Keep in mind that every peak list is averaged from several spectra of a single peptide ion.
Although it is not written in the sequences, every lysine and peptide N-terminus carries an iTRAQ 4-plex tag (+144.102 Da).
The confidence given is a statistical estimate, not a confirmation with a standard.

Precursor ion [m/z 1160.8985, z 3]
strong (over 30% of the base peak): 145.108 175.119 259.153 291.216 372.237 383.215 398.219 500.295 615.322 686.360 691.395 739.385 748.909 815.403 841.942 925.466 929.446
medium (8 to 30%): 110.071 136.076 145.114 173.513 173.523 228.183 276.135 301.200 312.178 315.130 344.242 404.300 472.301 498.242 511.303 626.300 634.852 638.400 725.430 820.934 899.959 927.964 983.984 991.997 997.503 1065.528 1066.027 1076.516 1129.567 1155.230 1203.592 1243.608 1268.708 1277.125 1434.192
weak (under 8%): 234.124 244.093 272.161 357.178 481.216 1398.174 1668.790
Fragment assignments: 175.119 is y1 | 312.178 is y2 | 383.215 is y3 | 498.242 is y4 | 626.300 is y5 | 739.385 is y6 | 925.466 is y7 | 1268.708 is y9 | 634.852 is y9^2 | 691.395 is y10^2 | 748.909 is y11^2 | 841.942 is y13^2 | 927.964 is y15^2 | 991.997 is y16^2 | 1065.528 is y17^2 | 1129.567 is y18^2 | 1398.174 is y22^2 | 259.153 is b1 | 372.237 is b2 | 500.295 is b3 | 615.322 is b4 | 686.360 is b5 | 815.403 is b6 | 929.446 is b7 | 1076.516 is b8 | 481.216 is y4-NH3 | 344.242 is a2 | 472.301 is a3 | 1155.230 is precursor-NH3^3 | 244.093 is internal QD | 276.135 is internal FQ | 315.130 is internal QDA | 357.178 is internal LQD | 110.071 is immonium H | 145.108 is cleaved tag | 1066.027 is y17^2 M+1
Proposed sequence: NLQDAENFFQFQGDADDLKAWLQDAHR (secure)
PTMs: only the fixed ones
Calculated mass: 3479.6738 Da
Explained intensity: 76%
Backbone bonds with an ion: 23 of 26
Residues whose order the peaks leave open: G13-D14, A15-D16, K19-A20

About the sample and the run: The biological source of the sample is Plasmodium falciparum. Fragmentation used: HCD.